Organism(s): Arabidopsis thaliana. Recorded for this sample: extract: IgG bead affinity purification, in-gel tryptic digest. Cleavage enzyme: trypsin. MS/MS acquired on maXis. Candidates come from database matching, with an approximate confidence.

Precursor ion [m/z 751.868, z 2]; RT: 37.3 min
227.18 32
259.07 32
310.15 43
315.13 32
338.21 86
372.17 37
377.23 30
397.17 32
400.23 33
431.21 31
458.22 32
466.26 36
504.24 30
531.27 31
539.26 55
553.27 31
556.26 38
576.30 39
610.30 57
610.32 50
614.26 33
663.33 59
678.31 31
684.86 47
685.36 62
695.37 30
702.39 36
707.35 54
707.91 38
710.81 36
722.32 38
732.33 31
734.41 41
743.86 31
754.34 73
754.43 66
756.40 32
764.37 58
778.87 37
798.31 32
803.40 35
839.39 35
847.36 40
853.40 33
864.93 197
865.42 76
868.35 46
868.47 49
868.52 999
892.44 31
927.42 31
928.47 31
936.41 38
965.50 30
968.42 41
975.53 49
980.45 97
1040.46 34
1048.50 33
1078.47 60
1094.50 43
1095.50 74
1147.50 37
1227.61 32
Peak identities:
338.21	b3
576.30	y6
663.33	y7
722.32	b7-NH3
764.37	y8
865.42	y9
980.45	y10
1094.50	y11
Putative IDs:
#1 [Gln->pyro-Glu]-QILANDTTSESGGVK 90%
Modified residues: cyclisation to pyroglutamate on the N-terminus
Formula: C62H103N17O26
Bond coverage: 7 of 14
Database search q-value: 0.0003
Residues whose order the peaks leave open: Q1-L3, E10-K15